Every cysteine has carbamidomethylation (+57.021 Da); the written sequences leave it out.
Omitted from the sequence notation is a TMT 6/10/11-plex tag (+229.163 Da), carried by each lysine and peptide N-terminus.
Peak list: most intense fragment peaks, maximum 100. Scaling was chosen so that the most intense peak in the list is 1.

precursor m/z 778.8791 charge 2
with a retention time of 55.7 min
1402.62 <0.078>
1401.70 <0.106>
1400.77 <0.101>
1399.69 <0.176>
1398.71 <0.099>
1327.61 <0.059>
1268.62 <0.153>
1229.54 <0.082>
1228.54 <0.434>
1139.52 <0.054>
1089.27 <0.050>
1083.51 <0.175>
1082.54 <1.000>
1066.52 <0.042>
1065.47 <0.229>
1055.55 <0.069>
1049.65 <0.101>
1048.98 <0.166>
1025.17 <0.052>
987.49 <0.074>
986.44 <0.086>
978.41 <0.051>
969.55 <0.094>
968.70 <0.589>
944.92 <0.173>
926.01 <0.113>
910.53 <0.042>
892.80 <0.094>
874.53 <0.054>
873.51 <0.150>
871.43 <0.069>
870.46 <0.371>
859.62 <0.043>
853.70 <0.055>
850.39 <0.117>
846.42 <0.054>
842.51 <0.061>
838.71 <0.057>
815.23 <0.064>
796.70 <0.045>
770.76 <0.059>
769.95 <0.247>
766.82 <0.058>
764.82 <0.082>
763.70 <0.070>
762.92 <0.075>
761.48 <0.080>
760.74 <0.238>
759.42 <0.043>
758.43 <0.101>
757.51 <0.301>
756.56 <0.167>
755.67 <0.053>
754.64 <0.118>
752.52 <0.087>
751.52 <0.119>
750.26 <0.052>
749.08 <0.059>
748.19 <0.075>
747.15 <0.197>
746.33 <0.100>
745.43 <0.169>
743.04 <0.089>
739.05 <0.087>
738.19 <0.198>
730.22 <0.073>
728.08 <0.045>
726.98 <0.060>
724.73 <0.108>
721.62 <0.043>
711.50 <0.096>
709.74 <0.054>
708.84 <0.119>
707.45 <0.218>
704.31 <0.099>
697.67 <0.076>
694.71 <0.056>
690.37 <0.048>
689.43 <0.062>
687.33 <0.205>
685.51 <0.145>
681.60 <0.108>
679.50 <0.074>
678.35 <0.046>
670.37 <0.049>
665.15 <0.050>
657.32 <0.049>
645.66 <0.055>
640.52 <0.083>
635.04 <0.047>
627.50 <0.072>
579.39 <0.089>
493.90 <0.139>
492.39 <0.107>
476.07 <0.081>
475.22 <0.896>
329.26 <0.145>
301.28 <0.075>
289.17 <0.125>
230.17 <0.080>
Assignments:
y3 289.17
y5 475.22
y7 687.33
y8 850.39
y9 978.41
y10 1065.47
y11 1228.54
b1 329.26
b2 492.39
b3 579.39
b4 707.45
b5 870.46
b7 1082.54
b8 1139.52
b9 1268.62
y7-NH3 670.37
b4-H2O 689.43
a1 301.28
a4 679.50
a5 842.51
precursor-H2O++ 769.95
y5 M+1 476.07
b5 M+1 871.43
y10 M+1 1066.52
b7 M+1 1083.51
y11 M+1 1229.54
Candidates:
1. VYSQYPDGEGGR (almost certain)
Mods: only the fixed ones; Monoisotopic mass: 1555.7470 Da; Error: -2.1 ppm; Intensity explained: 42%; Protein match: Collagen alpha-1(XII) chain (Col12a1, Q60847); Location: 1825-1836; Species: Mus musculus; Observed mass: 1555.744 Da; Order not shown by the fragments: P6-D7, G10-R12

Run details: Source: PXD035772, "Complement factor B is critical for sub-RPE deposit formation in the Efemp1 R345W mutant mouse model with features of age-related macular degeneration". Biological source: Mus musculus. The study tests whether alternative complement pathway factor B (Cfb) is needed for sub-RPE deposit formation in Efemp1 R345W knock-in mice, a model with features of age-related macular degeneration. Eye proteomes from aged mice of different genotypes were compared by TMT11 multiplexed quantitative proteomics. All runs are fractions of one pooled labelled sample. The digest was prepared with trypsin. Acquisition: CID on Orbitrap Fusion Lumos. Fragments were measured at unit resolution, so match them within 0.5 m/z.